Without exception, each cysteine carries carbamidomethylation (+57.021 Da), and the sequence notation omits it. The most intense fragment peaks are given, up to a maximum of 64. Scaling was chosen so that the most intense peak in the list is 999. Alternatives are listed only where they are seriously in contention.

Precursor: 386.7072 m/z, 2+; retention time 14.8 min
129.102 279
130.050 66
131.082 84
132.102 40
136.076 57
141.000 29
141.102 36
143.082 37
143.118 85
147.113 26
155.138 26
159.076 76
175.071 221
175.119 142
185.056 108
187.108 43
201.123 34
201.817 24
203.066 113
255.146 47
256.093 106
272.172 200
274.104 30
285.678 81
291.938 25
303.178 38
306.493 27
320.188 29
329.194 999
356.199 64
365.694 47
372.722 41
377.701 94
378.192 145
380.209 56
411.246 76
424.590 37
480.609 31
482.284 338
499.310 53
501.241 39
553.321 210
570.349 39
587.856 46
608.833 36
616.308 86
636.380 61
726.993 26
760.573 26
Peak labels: y6^2 = 329.194 | y4-17 = 482.284 | a2 = 175.071 | y5-17 = 553.321 | y2 = 272.172 | parent-17^2 = 378.192 | y1 = 175.119 | b2 = 203.066 | b2-18 = 185.056 | b3-18 = 256.093 | parent-18^2 = 377.701 | int SA-28 = 131.082 | y5^2 = 285.678 | int SA = 159.076 | y3-17 = 411.246 | y4 = 499.310 | y2-17 = 255.146 | b5 = 501.241 | y5 = 570.349 | int AA = 143.082 | b3 = 274.104 | y6-18^2 = 320.188
Best match: DSAARPR 99%
PTMs: none
Precursor mass error: +1.4 ppm
Matched intensity: 70%
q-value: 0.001
Precursor neutral mass: 771.400 Da

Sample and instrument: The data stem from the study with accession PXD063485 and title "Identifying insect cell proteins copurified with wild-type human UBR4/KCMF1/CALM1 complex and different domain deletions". This sample is of Trichoplusia ni origin. Recorded for this sample: strain: High Five cells; material: purified recombinant human UBR4/KCMF1/CALM1 complex with copurified insect proteins; extract: HisTrap affinity and size-exclusion purification. Enzyme: Asp-N. The measurements used Orbitrap Exploris 480 as the mass spectrometer and HCD for fragmentation.